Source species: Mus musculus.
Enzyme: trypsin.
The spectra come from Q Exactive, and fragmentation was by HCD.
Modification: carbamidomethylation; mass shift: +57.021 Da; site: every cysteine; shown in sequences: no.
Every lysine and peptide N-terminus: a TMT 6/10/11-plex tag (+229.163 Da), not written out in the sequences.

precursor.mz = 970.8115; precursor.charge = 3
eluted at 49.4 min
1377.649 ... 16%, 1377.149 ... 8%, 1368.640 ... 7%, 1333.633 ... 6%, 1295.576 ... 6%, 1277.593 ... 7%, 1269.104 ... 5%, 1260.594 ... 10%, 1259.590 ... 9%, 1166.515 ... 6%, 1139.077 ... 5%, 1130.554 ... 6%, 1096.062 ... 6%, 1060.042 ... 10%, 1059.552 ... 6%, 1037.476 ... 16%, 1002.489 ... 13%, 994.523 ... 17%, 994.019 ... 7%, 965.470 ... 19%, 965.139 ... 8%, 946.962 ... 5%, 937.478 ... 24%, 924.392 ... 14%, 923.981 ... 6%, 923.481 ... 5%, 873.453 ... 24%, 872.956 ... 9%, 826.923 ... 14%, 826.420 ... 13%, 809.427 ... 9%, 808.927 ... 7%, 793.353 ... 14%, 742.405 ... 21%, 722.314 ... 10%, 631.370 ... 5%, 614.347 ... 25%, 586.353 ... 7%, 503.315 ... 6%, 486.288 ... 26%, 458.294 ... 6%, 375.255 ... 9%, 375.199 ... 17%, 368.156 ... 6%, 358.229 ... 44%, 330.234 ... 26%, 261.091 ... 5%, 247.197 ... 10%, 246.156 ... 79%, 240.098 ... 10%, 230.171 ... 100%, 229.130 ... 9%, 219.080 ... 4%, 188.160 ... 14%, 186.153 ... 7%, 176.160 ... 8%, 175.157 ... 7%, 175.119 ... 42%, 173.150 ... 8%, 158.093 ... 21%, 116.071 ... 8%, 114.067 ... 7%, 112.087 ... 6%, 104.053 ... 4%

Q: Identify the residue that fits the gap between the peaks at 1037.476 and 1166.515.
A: The separation is 129.039, consistent with glutamate (E) at residue mass 129.043.

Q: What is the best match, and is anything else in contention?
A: QQQQMEQEKQELMASMEEAR
Confidence: 0.99
Not ruled out: none close

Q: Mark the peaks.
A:
  230.171 tag ion
  246.156 y2
  358.229 b1
  175.119 y1
  330.234 a1
  486.288 b2
  614.347 b3
  937.478 b11++
  873.453 b5
  158.093 y1-NH3
  742.405 b4
  965.470 precursor-NH3+++ M+1
  375.199 y3
  994.523 b12++ M+1
  1037.476 y9
  826.923 y12++ M+1
  924.392 y8
  793.353 y7
  826.420 y12++
  1002.489 b6
  1260.594 b8 M+1
  722.314 y6
  872.956 b10++
  809.427 b9++ M+1
  229.130 y2-NH3
  1259.590 b8
  965.139 precursor-NH3+++
  994.019 b12++
  586.353 a3
  808.927 b9++
  1166.515 y10
  458.294 a2
  112.087 immonium R-NH3
  1130.554 b7
  261.091 int ME
  104.053 immonium M
  219.080 int SM

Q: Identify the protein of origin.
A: Plectin (Plec, Q9QXS1), residues 2682 to 2701.

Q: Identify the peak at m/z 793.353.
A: m/z 793.353 is assigned as y7, that is, the last 7 residues (ASMEEAR), charge 1+.